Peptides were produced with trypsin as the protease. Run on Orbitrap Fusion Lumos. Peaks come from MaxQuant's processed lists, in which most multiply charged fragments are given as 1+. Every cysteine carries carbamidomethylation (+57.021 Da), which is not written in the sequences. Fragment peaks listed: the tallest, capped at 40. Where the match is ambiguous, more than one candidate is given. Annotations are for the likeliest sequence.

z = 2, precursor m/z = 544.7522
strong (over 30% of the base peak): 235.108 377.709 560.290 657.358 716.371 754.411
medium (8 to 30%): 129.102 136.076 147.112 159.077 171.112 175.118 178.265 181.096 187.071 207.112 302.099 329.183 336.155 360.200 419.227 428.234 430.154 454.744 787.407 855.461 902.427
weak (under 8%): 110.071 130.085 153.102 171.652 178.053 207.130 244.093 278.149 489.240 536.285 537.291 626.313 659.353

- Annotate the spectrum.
  y1 175.118, y3 360.200, y4 489.240, y5 560.290, y6 659.353, y7 716.371, y8 787.407, y9 902.427, b2 187.071, b3 302.099, b5 430.154, a2 159.077, internal-DAG 244.093

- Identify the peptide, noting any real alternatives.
  1. DADAGVAEANR, 0.99

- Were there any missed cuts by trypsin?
  Zero missed sites.

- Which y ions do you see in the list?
  y1, y3, y4, y5, y6, y7, y8 and y9.

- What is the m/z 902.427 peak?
  m/z 902.427, ion y9, the last 9 residues (DAGVAEANR), charge 1+.

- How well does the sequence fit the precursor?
  Against the calculated m/z of 544.7520, the error is +0.4 ppm.